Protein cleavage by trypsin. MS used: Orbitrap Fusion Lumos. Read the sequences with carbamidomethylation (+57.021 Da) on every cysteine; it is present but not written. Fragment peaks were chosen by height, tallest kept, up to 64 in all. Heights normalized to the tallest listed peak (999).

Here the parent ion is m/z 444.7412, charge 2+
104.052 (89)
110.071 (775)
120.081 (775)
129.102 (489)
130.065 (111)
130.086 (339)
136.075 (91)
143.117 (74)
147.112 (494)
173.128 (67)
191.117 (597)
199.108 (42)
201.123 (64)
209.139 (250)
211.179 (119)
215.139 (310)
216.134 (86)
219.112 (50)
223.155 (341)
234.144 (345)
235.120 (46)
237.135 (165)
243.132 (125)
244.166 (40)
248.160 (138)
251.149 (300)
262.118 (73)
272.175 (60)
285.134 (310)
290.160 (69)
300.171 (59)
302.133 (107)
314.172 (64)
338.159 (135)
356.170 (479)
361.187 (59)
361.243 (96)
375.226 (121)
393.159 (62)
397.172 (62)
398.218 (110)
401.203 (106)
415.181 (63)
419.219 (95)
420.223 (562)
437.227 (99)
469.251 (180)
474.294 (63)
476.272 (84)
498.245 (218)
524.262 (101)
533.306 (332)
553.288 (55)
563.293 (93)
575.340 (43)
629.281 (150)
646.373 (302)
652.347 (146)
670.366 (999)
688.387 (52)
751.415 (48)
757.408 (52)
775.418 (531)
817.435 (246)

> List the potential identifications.
- AFHIWSK (0.99)

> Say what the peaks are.
immonium H (110.071), immonium F (120.081), y1-H2O (129.102), y1-NH3 (130.086), y1 (147.112), a2 (191.117), y2-H2O (216.134), b2 (219.112), HI-CO internal (223.155), y2 (234.144), HI internal (251.149), IW-CO internal (272.175), FH internal (285.134), IW internal (300.171), b3-H2O (338.159), b3 (356.170), FHI internal (398.218), y3 (420.223), HIW internal (437.227), b4 (469.251), HIWS internal (524.262), y4 (533.306), y5 (670.366), y6 (817.435)